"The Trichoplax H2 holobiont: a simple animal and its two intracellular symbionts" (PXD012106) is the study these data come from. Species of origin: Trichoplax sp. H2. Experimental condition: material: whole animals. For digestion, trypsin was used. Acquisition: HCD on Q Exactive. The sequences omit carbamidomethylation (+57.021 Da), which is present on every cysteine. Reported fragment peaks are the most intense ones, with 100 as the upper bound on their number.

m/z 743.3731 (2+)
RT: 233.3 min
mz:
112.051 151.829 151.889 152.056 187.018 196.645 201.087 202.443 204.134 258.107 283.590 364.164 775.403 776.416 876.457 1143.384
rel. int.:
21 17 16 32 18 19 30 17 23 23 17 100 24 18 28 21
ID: [-17.0265]-QLAEGQTGAAVICGK 90%
Calculated mass: 1484.7293 Da; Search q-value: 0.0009; Source protein: Uncharacterized protein (TRIADDRAFT_33763, B3SD55); Residues: 111-125; Residues the ladder does not order: Q1-Q6, G8-I12, G14-K15
Identified fragments:
201.087 → AE internal
204.134 → y2
258.107 → AEG internal
364.164 → y3
775.403 → y8
876.457 → y9